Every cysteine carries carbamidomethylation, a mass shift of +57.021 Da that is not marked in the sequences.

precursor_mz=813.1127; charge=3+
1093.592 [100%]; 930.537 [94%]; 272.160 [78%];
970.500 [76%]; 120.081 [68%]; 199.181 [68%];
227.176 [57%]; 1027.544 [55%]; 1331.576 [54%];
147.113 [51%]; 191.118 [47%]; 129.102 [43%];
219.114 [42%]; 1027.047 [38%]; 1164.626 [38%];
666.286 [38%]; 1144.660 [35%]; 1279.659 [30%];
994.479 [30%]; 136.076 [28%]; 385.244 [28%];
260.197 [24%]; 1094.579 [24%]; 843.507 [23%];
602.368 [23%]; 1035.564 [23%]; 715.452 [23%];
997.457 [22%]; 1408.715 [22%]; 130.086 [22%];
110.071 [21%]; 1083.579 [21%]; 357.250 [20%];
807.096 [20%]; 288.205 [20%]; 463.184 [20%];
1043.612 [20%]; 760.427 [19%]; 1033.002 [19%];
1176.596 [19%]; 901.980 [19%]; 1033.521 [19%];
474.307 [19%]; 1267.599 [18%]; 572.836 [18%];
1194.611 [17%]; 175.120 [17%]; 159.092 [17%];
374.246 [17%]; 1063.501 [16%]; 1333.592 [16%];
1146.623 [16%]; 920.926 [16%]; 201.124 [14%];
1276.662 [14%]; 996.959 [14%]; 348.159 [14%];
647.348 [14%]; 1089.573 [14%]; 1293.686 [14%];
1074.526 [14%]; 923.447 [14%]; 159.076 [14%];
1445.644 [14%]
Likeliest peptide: SALILHDDEVTVTEDKLNALIK (very strong, 99%)
Mods: none | Formula: C107H181N27O37 | Monoisotopic mass: 2436.3112 Da | Mass error: +2.1 ppm | Bond coverage: 11 of 21 | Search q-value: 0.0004 | Peptide ends: one end was not made by the enzyme | Stretches of unproven order: S1-A2, D7-E9, V10-T11, E14-L20
Matched peaks: 147.113 -> y(1) | 260.197 -> y(2) | 1043.612 -> y(9) | 1144.660 -> y(10) | 572.836 -> y(10)++ | 901.980 -> y(16)++ | 970.500 -> y(17)++ | 1027.047 -> y(18)++ | 1083.579 -> y(19)++ | 760.427 -> y(20)+++ | 159.076 -> b(2) | 272.160 -> b(3) | 385.244 -> b(4) | 994.479 -> b(9) | 1194.611 -> b(11) | 1293.686 -> b(12) | 647.348 -> b(12)++ | 1089.573 -> b(20)++ | 129.102 -> y(1)-H2O | 130.086 -> y(1)-NH3 | 1176.596 -> b(11)-H2O | 357.250 -> a(4) | 807.096 -> precursor-H2O+++ | 110.071 -> imm. H | 1027.544 -> y(18)++ isotope

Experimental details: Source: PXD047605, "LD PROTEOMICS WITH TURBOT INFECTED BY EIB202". This one is from Scophthalmus maximus. Liver homogenised in sucrose buffer, lipid droplets purified by ultracentrifugation and washing, proteins extracted; 4D label-free LC-MS/MS on Q Exactive HF. Sample details: material: liver lipid droplets; time: 48 hours post-injection; treatment: PBS injection (control). Digestion protease: trypsin. The fragmentation method was HCD, and the measurements were made on Q Exactive HF.